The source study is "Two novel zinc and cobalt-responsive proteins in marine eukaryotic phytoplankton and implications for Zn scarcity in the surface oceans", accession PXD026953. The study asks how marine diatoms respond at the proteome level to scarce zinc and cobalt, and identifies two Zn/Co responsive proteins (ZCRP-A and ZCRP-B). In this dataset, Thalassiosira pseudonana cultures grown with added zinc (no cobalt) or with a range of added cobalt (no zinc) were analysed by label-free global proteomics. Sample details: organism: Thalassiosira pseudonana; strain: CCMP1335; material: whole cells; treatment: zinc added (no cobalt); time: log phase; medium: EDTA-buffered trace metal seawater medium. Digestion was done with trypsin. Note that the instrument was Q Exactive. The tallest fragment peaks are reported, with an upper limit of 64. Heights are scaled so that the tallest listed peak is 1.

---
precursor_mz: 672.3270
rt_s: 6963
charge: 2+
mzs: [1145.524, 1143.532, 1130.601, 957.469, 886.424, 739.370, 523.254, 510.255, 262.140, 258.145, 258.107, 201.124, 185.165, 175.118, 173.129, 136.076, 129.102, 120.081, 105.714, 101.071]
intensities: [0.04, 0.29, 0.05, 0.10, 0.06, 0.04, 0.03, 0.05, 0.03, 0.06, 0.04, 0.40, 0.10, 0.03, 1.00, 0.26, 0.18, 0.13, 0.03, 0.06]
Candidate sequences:
1. TVGEAFTQFTDK	99%
Formula: C60H90N14O21; Precursor mass error: -0.8 ppm; Bonds covered: 6 of 11; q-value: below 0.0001; From protein: Uncharacterized protein (THAPSDRAFT_261275, B8BTT8); Measured neutral mass: 1342.639 Da; Order not fixed by the main ion series: T1-V2, F6-Q8, F9-T10, D11-K12
Peak annotations: 173.129 -> a2, 201.124 -> b2, 1143.532 -> y10, 129.102 -> y1-H2O, 120.081 -> imm(F), 957.469 -> y8, 886.424 -> y7, 101.071 -> imm(Q), 258.145 -> b3, 510.255 -> y4, 258.107 -> int GEA, 262.140 -> y2